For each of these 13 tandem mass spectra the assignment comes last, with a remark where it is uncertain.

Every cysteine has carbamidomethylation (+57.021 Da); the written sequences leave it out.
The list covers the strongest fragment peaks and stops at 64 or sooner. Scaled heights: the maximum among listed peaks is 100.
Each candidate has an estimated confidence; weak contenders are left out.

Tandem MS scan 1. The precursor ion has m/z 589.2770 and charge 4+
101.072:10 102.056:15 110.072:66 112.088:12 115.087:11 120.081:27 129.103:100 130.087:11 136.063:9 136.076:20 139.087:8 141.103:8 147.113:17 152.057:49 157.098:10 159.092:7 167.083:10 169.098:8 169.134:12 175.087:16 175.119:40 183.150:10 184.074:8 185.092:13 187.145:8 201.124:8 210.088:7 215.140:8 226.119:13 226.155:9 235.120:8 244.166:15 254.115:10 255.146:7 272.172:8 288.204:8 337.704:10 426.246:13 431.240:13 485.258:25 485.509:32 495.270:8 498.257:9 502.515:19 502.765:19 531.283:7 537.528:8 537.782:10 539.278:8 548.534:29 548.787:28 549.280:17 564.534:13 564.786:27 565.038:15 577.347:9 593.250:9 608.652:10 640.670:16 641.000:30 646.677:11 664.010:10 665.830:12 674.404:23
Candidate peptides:
  TM[Oxidation]S[Phospho]PPTRRPGDRDQLYNPR with an M+1 precursor (55%)
  T[Phospho]M[Oxidation]SPPTRRPGDRDQLYNPR with an M+1 precursor (15%)
  TM[Oxidation]SPPT[Phospho]RRPGDRDQLYNPR with an M+1 precursor (5%)
The fragments leave the site open.
Assigned peaks for the leading candidate: y1 175.119, y2 272.172, y4 549.280, y8(2+) 531.283, y11(2+) 665.830, y16(3+) 646.677, y16(4+) 485.258, y2-NH3 255.146, b2-CH4SO 185.092, prec-H3PO4(4+) 564.534, Q immonium 101.072, R-NH3 immonium 112.088, Y immonium 136.076, y16(4+) 13C 485.509, prec-H3PO4(4+) 13C 564.786, prec-H3PO4(4+) 13C2 565.038

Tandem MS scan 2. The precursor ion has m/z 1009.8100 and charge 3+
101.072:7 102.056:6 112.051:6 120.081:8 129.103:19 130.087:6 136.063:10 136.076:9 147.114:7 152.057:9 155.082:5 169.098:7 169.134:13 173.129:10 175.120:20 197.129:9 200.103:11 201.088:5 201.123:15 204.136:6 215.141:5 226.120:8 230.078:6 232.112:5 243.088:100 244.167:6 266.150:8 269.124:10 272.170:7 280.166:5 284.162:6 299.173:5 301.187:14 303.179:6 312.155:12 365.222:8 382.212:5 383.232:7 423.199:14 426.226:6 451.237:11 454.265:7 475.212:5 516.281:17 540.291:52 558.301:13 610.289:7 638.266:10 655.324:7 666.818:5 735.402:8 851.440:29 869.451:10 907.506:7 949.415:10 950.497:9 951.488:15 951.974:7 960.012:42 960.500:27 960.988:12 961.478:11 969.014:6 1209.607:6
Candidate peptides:
  TVAQSIPVDPSNPQDGSDGIVPVDPAS[Phospho]GAR with an M+1 precursor (90%)
Assigned peaks: y1 175.120, y3 303.179, y6 638.266, y9 949.415, y9(2+) 475.212, b2 201.123, b12 1209.607, y6-H3PO4 540.291, y7-H3PO4 655.324, y9-H3PO4 851.440, y9-H3PO4(2+) 426.226, y10-H3PO4 950.497, b4-H2O 382.212, a2 173.129, a3 244.167, int(VAQ) 299.173, int(PVD) 312.155, Q immonium 101.072

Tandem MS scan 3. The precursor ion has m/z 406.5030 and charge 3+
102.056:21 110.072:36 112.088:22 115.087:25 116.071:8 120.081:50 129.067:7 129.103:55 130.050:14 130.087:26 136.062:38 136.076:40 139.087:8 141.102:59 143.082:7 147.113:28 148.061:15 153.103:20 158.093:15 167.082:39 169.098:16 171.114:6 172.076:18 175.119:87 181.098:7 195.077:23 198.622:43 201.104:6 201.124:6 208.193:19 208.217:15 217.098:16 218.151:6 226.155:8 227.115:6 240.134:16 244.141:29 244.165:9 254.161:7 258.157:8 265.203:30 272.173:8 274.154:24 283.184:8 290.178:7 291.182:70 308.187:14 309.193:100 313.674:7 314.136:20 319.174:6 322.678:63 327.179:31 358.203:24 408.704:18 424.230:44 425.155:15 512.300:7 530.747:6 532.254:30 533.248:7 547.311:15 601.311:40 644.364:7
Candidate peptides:
  TT[Phospho]PTMDDLSR with an M+1 precursor (20%)
  TTPTMDDLS[Phospho]R with an M+1 precursor (20%)
  S[Phospho]SFGDERPSR (15%)
  TTPT[Phospho]MDDLSR with an M+1 precursor (5%)
Assigned peaks for the leading candidate: y1 175.119, y1-NH3 158.093, y2-H2O 244.141, y3-NH3 358.203, R-NH3 immonium 112.088

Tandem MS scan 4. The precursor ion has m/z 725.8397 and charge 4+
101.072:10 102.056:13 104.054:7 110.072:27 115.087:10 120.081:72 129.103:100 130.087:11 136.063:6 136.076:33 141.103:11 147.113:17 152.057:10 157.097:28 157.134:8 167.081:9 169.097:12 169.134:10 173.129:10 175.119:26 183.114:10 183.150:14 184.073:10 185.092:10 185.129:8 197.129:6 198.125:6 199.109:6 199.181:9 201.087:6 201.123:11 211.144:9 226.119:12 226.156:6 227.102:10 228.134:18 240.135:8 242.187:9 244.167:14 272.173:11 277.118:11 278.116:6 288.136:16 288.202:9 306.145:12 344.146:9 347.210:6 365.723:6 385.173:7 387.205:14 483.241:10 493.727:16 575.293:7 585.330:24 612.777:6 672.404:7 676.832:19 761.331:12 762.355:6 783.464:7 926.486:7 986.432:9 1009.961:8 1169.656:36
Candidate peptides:
  LKIDDVVPADGDRS[Phospho]PSPAPQYDNHGR with an M+1 precursor (50%)
  LKIDDVVPADGDRSPS[Phospho]PAPQYDNHGR with an M+1 precursor (35%)
The fragments leave the site open.
Assigned peaks for the leading candidate: y1 175.119, y4 483.241, y6 761.331, y8 986.432, y8(2+) 493.727, b2 242.187, b5 585.330, b7 783.464, y11-NH3(2+) 612.777, y19-H3PO4(2+) 1009.961, b3-H2O(2+) 169.134, int(IDD) 344.146, Q immonium 101.072, H immonium 110.072, Y immonium 136.076

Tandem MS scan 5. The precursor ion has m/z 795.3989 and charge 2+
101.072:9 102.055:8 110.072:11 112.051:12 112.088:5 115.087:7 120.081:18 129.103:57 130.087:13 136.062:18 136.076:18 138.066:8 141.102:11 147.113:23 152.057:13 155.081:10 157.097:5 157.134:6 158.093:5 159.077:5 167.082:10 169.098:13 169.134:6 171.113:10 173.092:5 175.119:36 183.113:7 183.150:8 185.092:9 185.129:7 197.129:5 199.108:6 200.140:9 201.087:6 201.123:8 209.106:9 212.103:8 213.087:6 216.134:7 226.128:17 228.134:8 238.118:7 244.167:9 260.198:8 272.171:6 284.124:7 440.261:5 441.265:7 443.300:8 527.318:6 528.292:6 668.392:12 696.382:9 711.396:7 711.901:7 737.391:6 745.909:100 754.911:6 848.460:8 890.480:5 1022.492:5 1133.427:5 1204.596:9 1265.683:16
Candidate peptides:
  S[Phospho]RPALASPQPLSER with an M+1 precursor (85%)
Assigned peaks: y1 175.119, y12 1265.683, y13(2+) 711.396, y1-NH3 158.093, b2-H3PO4 226.128, b9-H3PO4 890.480, prec-H3PO4(2+) 745.909, Q immonium 101.072, E immonium 102.055, R-NH3 immonium 112.088, y13(2+) 13C 711.901

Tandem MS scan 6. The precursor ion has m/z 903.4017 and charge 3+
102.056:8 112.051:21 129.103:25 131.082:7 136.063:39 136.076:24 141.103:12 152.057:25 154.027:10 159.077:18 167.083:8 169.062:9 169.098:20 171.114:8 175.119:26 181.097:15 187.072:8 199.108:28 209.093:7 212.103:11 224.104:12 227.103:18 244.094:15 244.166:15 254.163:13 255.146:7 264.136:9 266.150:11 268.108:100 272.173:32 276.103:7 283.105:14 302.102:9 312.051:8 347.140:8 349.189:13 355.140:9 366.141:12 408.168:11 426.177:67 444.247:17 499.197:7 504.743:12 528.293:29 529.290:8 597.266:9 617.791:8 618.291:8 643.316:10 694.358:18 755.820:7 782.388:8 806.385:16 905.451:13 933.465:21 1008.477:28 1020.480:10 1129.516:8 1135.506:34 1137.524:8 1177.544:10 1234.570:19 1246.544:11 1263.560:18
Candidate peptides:
  NESTASAPTPAPT[Phospho]PAPEPENTSFTGR with an M+1 precursor (25%)
  NESTASAPT[Phospho]PAPTPAPEPENTSFTGR with an M+1 precursor (10%)
  NESTAS[Phospho]APTPAPTPAPEPENTSFTGR with an M+1 precursor (10%)
  NES[Phospho]TASAPTPAPTPAPEPENTSFTGR with an M+1 precursor (5%)
The fragments leave the site open.
Assigned peaks for the leading candidate: y1 175.119, y7 782.388, y9 1008.477, y9(2+) 504.743, y10 1137.524, y11 1234.570, y11(2+) 617.791, b2 244.094, y22-H2O(2+) 1129.516, E immonium 102.056, y11(2+) 13C 618.291

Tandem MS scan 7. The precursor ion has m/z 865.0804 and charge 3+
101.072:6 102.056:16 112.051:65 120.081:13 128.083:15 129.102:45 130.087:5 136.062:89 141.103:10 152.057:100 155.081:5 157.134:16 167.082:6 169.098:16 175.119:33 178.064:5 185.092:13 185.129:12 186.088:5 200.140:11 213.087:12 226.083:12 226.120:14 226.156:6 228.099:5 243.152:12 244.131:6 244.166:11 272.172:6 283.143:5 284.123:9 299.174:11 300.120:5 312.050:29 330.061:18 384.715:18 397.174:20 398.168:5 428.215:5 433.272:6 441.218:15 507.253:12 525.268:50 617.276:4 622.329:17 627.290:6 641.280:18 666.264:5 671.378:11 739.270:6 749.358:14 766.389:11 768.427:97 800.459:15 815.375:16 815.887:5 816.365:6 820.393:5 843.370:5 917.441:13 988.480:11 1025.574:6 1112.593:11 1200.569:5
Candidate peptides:
  DKAGS[Phospho]AEPASANTSISSAVPPSDKPK with an M+1 precursor (85%)
Assigned peaks: y2 244.166, y6 671.378, y7 768.427, y7(2+) 384.715, y10 1025.574, y11 1112.593, b2 244.131, b7 739.270, y1-H2O 129.102, y1-NH3 130.087, y2-H2O 226.156, b2-H2O 226.120, b5-H3PO4 441.218, b7-H3PO4 641.280, int(PSD) 300.120, int(PPSD) 397.174, int(PSDK) 428.215, int(PPSDK) 525.268, E immonium 102.056

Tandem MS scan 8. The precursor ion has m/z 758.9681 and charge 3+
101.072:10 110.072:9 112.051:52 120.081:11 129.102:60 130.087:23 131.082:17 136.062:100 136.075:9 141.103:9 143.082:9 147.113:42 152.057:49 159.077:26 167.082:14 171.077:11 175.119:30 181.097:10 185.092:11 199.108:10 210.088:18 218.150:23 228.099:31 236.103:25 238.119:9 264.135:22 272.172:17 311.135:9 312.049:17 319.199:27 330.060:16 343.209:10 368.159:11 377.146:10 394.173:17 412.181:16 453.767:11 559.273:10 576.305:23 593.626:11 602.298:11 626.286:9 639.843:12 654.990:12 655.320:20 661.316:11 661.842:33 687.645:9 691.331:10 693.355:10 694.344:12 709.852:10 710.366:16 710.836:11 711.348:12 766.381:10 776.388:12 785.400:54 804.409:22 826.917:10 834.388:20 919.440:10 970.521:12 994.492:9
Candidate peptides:
  TGS[Phospho]TT[Phospho]PSAGRS[Phospho]LDLDQETAK (65%)
  TGS[Phospho]T[Phospho]TPSAGRS[Phospho]LDLDQETAK (10%)
  TGST[Phospho]T[Phospho]PSAGRS[Phospho]LDLDQETAK (10%)
  TGS[Phospho]TT[Phospho]PS[Phospho]AGRSLDLDQETAK (10%)
The fragments leave the site open.
Assigned peaks for the leading candidate: y1 147.113, y2 218.150, y3 319.199, y5 576.305, y6 691.331, y7 804.409, y8 919.440, y15(2+) 834.388, b2 159.077, y1-H2O 129.102, y1-NH3 130.087, y5-NH3 559.273, y13-H3PO4(2+) 693.355, y15-H3PO4(2+) 785.400, b3-H3PO4 228.099, a2 131.082, Q immonium 101.072

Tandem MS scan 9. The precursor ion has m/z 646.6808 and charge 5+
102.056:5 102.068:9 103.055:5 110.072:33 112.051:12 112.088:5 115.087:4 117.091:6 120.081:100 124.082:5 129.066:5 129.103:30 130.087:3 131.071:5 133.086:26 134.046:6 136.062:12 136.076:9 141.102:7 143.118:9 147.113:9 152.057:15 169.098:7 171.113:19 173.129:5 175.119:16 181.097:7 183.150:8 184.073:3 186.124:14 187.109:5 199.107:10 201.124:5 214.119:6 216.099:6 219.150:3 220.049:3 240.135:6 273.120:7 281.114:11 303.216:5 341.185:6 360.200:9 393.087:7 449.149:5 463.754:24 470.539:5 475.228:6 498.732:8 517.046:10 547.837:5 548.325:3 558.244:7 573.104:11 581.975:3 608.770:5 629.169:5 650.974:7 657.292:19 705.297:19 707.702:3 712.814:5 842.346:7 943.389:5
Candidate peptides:
  APSHWDSAVHHDS[Phospho]PLPTPTTATHDDDANR with an M+1 precursor (60%)
  APSHWDSAVHHDSPLPT[Phospho]PTTATHDDDANR with an M+1 precursor (10%)
  APS[Phospho]HWDSAVHHDSPLPTPTTATHDDDANR with an M+1 precursor (10%)
  APSHWDS[Phospho]AVHHDSPLPTPTTATHDDDANR with an M+1 precursor (10%)
The fragments leave the site open.
Assigned peaks for the leading candidate: y1 175.119, y3 360.200, y4 475.228, y7 842.346, y8 943.389, y10(2+) 558.244, y11(2+) 608.770, y12(2+) 657.292, b2 169.098, a2 141.102, H immonium 110.072, R-NH3 immonium 112.088

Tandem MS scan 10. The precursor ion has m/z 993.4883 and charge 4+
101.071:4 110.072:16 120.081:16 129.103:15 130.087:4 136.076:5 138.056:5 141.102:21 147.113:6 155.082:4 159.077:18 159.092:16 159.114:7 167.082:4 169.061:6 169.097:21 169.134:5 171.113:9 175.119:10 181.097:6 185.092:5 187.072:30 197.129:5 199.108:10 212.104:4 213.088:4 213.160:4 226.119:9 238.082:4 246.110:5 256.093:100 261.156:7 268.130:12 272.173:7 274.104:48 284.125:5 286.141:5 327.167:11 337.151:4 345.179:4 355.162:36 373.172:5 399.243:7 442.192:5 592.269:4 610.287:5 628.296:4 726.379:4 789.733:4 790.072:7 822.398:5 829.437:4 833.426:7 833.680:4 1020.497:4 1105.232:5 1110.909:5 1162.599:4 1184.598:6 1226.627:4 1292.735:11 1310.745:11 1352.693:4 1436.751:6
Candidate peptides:
  DASVPAPTSSS[Phospho]PAPVHGNTQNAQHAGVPSILRPGSIENK with an M+2 precursor (25%)
  DASVPAPTSSSPAPVHGNTQNAQHAGVPSILRPGS[Phospho]IENK with an M+2 precursor (5%)
  DASVPAPTSS[Phospho]SPAPVHGNTQNAQHAGVPSILRPGSIENK with an M+2 precursor (5%)
  DASVPAPTS[Phospho]SSPAPVHGNTQNAQHAGVPSILRPGSIENK with an M+2 precursor (5%)
The fragments leave the site open.
Assigned peaks for the leading candidate: y1 147.113, y2 261.156, y12 1310.745, b2 187.072, b3 274.104, b4 373.172, y1-H2O 129.103, y1-NH3 130.087, y7-H2O 726.379, y12-H2O 1292.735, y26-NH3(2+) 1352.693, y28-NH3(2+) 1436.751, b2-H2O 169.061, b3-H2O 256.093, b4-H2O 355.162, a2 159.077, a3 246.110, a4 345.179, int(PA-CO) 141.102, int(PG) 155.082, int(PS-H2O) 167.082, int(PA) 169.097, int(VP-CO) 169.134, int(PT-CO) 171.113, int(PT-H2O) 181.097, int(PS) 185.092, int(VP) 197.129, int(PT) 199.108, int(PTS-H2O) 268.130, int(PTS) 286.141, Q immonium 101.071, H immonium 110.072

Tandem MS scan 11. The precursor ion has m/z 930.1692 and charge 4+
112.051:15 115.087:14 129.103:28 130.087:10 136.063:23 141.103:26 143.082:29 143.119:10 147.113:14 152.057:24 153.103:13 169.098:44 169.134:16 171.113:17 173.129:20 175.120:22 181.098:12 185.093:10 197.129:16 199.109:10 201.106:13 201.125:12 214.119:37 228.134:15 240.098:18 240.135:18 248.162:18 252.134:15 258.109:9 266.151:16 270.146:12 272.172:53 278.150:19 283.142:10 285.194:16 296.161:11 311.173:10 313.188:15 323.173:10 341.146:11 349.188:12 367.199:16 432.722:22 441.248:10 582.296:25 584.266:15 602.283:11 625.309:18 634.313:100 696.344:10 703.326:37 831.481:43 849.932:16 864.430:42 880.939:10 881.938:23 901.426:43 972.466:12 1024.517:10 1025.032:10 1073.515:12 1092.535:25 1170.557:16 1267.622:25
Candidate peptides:
  SLGDASAPATS[Phospho]PTPDSGS[Phospho]PVIAAAPAPPTAPTPNDETK with an M+1 precursor (30%)
  SLGDASAPATS[Phospho]PT[Phospho]PDSGSPVIAAAPAPPTAPTPNDETK with an M+1 precursor (15%)
  SLGDASAPATSPT[Phospho]PDSGS[Phospho]PVIAAAPAPPTAPTPNDETK with an M+1 precursor (10%)
  SLGDASAPAT[Phospho]S[Phospho]PTPDSGSPVIAAAPAPPTAPTPNDETK with an M+1 precursor (5%)
The fragments leave the site open.
Assigned peaks for the leading candidate: y1 147.113, y2 248.162, y6 703.326, y8 901.426, y9 972.466, y10 1073.515, y11 1170.557, y12 1267.622, y12(2+) 634.313, b2 201.125, b7 602.283, y1-H2O 129.103, y1-NH3 130.087, y12-H2O(2+) 625.309, b3-H2O 240.135, b7-H2O 584.266, a2 173.129, int(AAA) 214.119, int(PAT-H2O) 252.134, int(PAP) 266.151, int(PAT) 270.146, int(PTP-H2O) 278.150, int(PTP) 296.161, int(AAAP) 311.173, int(APPT) 367.199

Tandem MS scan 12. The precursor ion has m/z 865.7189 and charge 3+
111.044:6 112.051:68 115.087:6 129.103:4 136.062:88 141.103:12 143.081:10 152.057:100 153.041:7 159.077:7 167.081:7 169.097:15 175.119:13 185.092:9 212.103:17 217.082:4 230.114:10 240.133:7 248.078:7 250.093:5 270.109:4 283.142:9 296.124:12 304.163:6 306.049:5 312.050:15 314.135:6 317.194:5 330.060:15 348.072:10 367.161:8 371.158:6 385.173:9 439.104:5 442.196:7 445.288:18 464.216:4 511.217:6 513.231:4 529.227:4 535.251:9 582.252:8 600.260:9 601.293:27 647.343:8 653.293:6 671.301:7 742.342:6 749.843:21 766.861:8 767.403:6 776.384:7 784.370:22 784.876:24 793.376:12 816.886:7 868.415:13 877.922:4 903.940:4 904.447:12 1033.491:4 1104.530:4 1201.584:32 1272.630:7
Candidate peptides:
  AASASETAAPAPS[Phospho]EAPAEQESDKAAR with an M+2 precursor (98%)
Assigned peaks: y1 175.119, y3 317.194, y4 445.288, y6 647.343, y7 776.384, y8 904.447, y9 1033.491, y10 1104.530, y11 1201.584, y11(2+) 601.293, y12 1272.630, b2 143.081, b3 230.114, y15-H3PO4(2+) 784.370, y17-H3PO4(2+) 868.415, y18-H3PO4(2+) 903.940, b3-H2O 212.103, b4-H2O 283.142, b7-H2O 600.260, b8-H2O 671.301, b9-H2O 742.342, a2 115.087, int(AAP) 240.133, y15-H3PO4(2+) 13C 784.876

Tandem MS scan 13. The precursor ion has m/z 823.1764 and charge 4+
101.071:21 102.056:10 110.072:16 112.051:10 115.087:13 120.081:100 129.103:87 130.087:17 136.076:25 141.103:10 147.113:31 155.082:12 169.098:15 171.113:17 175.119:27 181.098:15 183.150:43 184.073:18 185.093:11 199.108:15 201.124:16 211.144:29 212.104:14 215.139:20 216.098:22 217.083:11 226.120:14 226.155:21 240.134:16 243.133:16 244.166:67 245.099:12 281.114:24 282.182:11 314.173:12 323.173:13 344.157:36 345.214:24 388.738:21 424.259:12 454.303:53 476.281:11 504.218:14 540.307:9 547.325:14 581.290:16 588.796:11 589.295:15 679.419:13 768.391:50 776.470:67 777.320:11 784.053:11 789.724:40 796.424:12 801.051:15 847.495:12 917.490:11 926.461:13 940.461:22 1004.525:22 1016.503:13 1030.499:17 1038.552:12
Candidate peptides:
  LEAVKDDPLGPLGASTPTATDT[Phospho]PLAPPQPPLK with an M+2 precursor (40%)
  LEAVKDDPLGPLGAST[Phospho]PTATDTPLAPPQPPLK with an M+2 precursor (25%)
  LEAVKDDPLGPLGAS[Phospho]TPTATDTPLAPPQPPLK with an M+2 precursor (10%)
  LEAVKDDPLGPLGASTPTAT[Phospho]DTPLAPPQPPLK with an M+2 precursor (10%)
The fragments leave the site open.
Assigned peaks for the leading candidate: y1 147.113, y4 454.303, y6 679.419, y7 776.470, y7(2+) 388.738, y8 847.495, y8(2+) 424.259, b2 243.133, b3 314.173, b10 1038.552, b19(2+) 917.490, y1-H2O 129.103, y1-NH3 130.087, b21-H2O(2+) 1016.503, a2 215.139, int(GAS) 216.098, int(PLA) 282.182, int(PPQ) 323.173, Q immonium 101.071, E immonium 102.056

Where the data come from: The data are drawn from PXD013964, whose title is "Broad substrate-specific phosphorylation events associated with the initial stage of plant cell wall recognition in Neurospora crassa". Species sampled: Neurospora crassa. The sample was digested using trypsin. The experiment used Q Exactive as its mass spectrometer.